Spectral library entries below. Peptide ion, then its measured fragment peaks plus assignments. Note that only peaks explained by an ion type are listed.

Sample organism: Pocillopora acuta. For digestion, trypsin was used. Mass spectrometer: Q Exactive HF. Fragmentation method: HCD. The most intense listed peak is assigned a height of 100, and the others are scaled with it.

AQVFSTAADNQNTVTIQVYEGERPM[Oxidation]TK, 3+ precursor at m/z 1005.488
1881.941/12 y(16),
1767.895/12 y(15),
1666.841/20 y(14),
1567.779/62 y(13),
1503.780/25 y(13)-CH4SO,
1466.730/23 y(12),
1408.195/11 y(25)++,
1358.647/25 y(24)++,
1353.646/60 y(11),
1336.623/11 y(11)-NH3,
1289.650/19 y(11)-CH4SO,
1285.113/29 y(23)++,
1253.121/11 y(23)-CH4SO++,
1241.600/21 y(22)++,
1225.588/31 y(10),
1191.080/29 y(21)++,
1155.562/34 y(20)++,
1126.522/51 y(9),
1123.559/14 y(20)-CH4SO++,
1120.038/21 y(19)++,
1062.524/35 y(18)++,
996.989/15 y(17)-NH3++,
996.505/13 y(17)-H2O++,
963.458/20 y(8),
941.467/11 y(16)++,
834.415/33 y(7),
648.353/11 y(5),
492.249/15 y(4),
446.242/11 b(4),
299.171/100 b(3)
Assignment confidence: almost certain

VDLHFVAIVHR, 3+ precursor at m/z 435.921
841.503/69 y(7),
782.417/32 b(7),
711.381/23 b(6),
694.436/49 y(6),
612.314/35 b(5),
603.839/21 y(10)++,
595.367/58 y(5),
584.321/12 a(5),
524.329/42 y(4),
513.243/17 internal DLHF,
489.784/41 y(8)++,
465.244/18 b(4),
411.245/89 y(3),
366.177/35 internal DLH,
326.858/10 y(8)+++,
312.177/55 y(2),
295.151/9 y(2)-NH3,
285.133/14 internal HF,
262.668/9 y(4)++,
257.140/10 internal HF-CO,
229.118/10 internal DL,
215.102/11 b(2),
206.127/13 y(3)++,
201.123/15 internal DL-CO,
187.108/13 a(2),
175.119/81 y(1),
158.092/9 y(1)-NH3,
120.081/100 F immonium,
110.071/93 H immonium
Assignment confidence: highly likely

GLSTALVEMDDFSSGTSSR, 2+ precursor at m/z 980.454
1530.686/41 y(14),
1417.591/76 y(13),
1318.522/100 y(12),
1189.476/50 y(11),
1058.431/36 y(10),
943.412/33 y(9),
828.383/35 y(8),
681.322/25 y(7),
412.219/24 b(5)-H2O,
341.180/16 b(4)-H2O,
258.146/17 b(3),
175.119/54 y(1)
Assignment confidence: almost certain

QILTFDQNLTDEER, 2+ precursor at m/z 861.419
1480.694/44 y(12),
1367.609/48 y(11),
1271.612/23 b(11)-H2O,
1266.558/41 y(10),
1119.487/43 y(9),
1004.468/33 y(8),
987.443/17 y(8)-NH3,
876.410/29 y(7),
852.416/30 prec-H2O++,
762.364/16 y(6),
649.276/26 y(5),
439.257/16 b(4)-NH3,
433.201/21 y(3),
355.234/13 b(3),
330.167/15 internal LTD,
304.165/17 y(2),
249.124/13 internal TF,
242.150/41 b(2),
231.115/15 internal TF-H2O,
224.139/20 b(2)-H2O,
221.128/17 internal TF-CO,
215.139/26 internal LT,
214.155/68 a(2),
197.128/34 internal LT-H2O,
187.144/19 internal LT-CO,
175.119/30 y(1),
120.081/100 F immonium
Assignment confidence: almost certain